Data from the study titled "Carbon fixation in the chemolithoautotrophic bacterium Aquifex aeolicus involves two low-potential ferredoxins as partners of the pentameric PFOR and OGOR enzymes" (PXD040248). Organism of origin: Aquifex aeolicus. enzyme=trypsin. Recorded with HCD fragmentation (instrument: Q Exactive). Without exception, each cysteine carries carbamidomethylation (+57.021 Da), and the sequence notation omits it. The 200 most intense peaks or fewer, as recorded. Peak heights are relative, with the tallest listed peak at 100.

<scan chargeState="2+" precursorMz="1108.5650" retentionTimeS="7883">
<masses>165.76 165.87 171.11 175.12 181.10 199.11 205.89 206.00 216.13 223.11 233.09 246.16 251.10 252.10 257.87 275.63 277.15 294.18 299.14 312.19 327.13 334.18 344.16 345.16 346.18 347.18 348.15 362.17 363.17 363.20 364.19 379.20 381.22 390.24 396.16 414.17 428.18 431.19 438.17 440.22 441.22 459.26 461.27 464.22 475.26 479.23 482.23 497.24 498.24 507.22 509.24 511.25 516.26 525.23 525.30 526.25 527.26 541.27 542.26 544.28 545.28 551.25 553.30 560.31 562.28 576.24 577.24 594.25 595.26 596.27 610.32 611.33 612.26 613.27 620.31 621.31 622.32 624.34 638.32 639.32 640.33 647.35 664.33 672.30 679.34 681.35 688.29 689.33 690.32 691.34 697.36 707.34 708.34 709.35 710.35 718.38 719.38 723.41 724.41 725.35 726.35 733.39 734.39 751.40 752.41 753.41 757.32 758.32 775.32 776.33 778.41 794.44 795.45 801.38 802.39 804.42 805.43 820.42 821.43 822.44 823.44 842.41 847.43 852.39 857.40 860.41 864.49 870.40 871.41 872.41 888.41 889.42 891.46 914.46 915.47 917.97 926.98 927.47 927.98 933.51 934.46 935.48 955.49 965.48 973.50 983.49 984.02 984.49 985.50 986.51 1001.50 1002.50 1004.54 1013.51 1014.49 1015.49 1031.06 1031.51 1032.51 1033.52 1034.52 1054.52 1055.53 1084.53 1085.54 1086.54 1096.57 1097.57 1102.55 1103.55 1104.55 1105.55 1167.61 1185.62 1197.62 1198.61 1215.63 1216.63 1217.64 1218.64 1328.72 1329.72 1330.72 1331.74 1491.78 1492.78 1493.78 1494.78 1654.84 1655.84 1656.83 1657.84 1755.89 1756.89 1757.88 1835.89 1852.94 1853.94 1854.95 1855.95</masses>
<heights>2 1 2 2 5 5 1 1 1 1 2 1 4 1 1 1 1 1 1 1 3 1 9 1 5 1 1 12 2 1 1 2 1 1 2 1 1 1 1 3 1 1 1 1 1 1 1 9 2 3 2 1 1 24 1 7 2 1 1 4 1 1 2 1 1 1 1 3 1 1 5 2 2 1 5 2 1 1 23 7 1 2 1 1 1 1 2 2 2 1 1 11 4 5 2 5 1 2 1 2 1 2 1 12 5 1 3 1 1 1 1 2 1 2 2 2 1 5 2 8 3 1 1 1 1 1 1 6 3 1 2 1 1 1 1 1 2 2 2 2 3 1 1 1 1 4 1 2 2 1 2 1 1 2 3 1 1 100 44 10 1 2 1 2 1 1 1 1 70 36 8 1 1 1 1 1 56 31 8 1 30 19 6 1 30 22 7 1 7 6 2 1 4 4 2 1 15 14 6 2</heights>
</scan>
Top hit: YSIPTYYIIAPSEASSNLAR (99%)
PTMs: none | Precursor error: -0.3 ppm | Intensity explained: 84% | Order not fixed by the main ion series: Y1-S2, S16-L18
Labelled peaks:
internal-PT-CO	171.11
y1	175.12
internal-PT-H2O	181.10
internal-PT	199.11
a2	223.11
b2-H2O	233.09
y2	246.16
b2	251.10
b2 isotope	252.10
internal-YI	277.15
internal-IPT-H2O	294.18
internal-YY-CO	299.14
internal-IPT	312.19
internal-YY	327.13
internal-PTY-H2O	344.16
internal-PTY-H2O isotope	345.16
b3-H2O	346.18
b3-H2O isotope	347.18
internal-PTY	362.17
internal-PTY isotope	363.17
b3	364.19
internal-YII	390.24
internal-TYY	428.18
internal-YYI	440.22
internal-YYI isotope	441.22
internal-YIIA	461.27
internal-IPTY	475.26
y10++	516.26
internal-PTYY	525.23
internal-TYYI	541.27
b5-H2O	544.28
b5-H2O isotope	545.28
internal-YYII	553.30
y5	560.31
b5	562.28
internal-PTYYI	638.32
internal-PTYYI isotope	639.32
internal-PTYYI 2nd isotope	640.33
y6	647.35
a6	697.36
b6-H2O	707.34
b6-H2O isotope	708.34
y7	718.38
y7 isotope	719.38
b6	725.35
b6 isotope	726.35
internal-PTYYII	751.40
internal-PTYYII isotope	752.41
internal-PTYYII 2nd isotope	753.41
y8	847.43
b7-H2O	870.40
b7-H2O isotope	871.41
b7-H2O 2nd isotope	872.41
b7	888.41
b7 isotope	889.42
y17-H2O++	917.97
y17++	926.98
y17++ isotope	927.47
y17++ 2nd isotope	927.98
y9	934.46
a8	973.50
b8-H2O	983.49
b8-H2O isotope	984.49
b8-H2O 2nd isotope	985.50
b8-H2O 3rd isotope	986.51
b8	1001.50
b8 isotope	1002.50
y10-H2O	1013.51
y10-NH3	1014.49
y10-NH3 isotope	1015.49
y10	1031.51
y10 isotope	1032.51
y10 2nd isotope	1033.52
y10 3rd isotope	1034.52
y11-H2O	1084.53
y11-H2O isotope	1085.54
y11-H2O 2nd isotope	1086.54
b9-H2O	1096.57
b9-H2O isotope	1097.57
y11	1102.55
y11 isotope	1103.55
y11 2nd isotope	1104.55
y11 3rd isotope	1105.55
b10-H2O	1167.61
b10	1185.62
y12-H2O	1197.62
y12-NH3	1198.61
y12	1215.63
y12 isotope	1216.63
y12 2nd isotope	1217.64
y12 3rd isotope	1218.64
y13	1328.72
y13 isotope	1329.72
y13 2nd isotope	1330.72
y14	1491.78
y14 isotope	1492.78
y14 2nd isotope	1493.78
y14 3rd isotope	1494.78
y15	1654.84
y15 isotope	1655.84
b15	1656.83
b15 isotope	1657.84
y16	1755.89
y16 isotope	1756.89
y16 2nd isotope	1757.88
y17	1852.94
y17 isotope	1853.94
y17 2nd isotope	1854.95
y17 3rd isotope	1855.95